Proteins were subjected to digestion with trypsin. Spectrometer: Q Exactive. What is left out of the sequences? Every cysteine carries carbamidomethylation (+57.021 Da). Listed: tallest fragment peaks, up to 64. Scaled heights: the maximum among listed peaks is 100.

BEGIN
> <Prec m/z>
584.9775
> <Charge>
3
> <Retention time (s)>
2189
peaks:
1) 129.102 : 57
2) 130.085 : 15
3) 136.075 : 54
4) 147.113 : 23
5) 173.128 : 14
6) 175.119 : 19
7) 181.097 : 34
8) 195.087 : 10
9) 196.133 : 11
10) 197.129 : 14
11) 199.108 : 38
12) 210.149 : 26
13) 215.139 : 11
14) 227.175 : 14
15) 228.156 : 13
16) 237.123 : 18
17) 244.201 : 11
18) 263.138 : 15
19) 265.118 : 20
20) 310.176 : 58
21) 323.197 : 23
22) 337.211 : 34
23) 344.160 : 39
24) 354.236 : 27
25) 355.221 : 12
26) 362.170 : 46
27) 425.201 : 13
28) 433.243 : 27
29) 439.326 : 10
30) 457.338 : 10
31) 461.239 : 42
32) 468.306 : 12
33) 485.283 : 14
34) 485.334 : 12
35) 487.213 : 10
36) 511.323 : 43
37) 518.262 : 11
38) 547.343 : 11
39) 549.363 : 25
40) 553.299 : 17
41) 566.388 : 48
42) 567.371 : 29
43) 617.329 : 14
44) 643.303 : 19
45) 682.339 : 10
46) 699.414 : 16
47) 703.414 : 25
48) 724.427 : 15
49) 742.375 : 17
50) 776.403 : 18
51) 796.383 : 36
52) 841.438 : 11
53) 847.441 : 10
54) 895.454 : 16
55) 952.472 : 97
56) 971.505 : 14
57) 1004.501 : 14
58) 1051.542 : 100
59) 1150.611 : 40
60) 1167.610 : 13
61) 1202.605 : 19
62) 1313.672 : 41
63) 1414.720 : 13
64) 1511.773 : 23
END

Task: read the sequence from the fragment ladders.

From precursor m/z 584.9775 and charge 3+, the neutral mass comes to 1751.911 Da.

y-ion series, C-terminus onward, starting at 19.018 (water plus a proton):
y1 147.113: +128.095 = K
y2 310.176: +163.063 = Y
y3 425.201: +115.025 = D
y4 553.299: +128.098 = K
y5 682.339: +129.040 = E
y6 796.383: +114.044 = N
y7 895.454: +99.071 = V
y8 952.472: +57.018 = G
y9 1051.542: +99.070 = V
y10 1150.611: +99.069 = V
y11 1313.672: +163.061 = Y
y12 1414.720: +101.048 = T
y13 1511.773: +97.053 = P
Remainder from the last y ion to MH+: 241.14 = perhaps L/I + Q (order unknown)

The steps fix [gap 241.14]PTYVVGVNEKDYK, where a mass stands for residues that they leave open.

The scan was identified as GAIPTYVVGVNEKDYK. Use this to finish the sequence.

- GAI: calculated 241.143, observed 241.14
The whole peptide comes to 1751.909 Da, against 1751.911 measured.

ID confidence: very strong, 99%
Assigned peaks: y1 at 147.113 | y2 at 310.176 | y3 at 425.201 | y4 at 553.299 | y5 at 682.339 | y6 at 796.383 | y7 at 895.454 | y8 at 952.472 | y9 at 1051.542 | y10 at 1150.611 | y11 at 1313.672 | y12 at 1414.720 | y13 at 1511.773 | y1-H2O at 129.102 | y1-NH3 at 130.085 | PTY-H2O internal at 344.160 | PTY internal at 362.170 | PTYV internal at 461.239 | NEKD internal at 487.213 | PTYVVG internal at 617.329 | imm Y at 136.075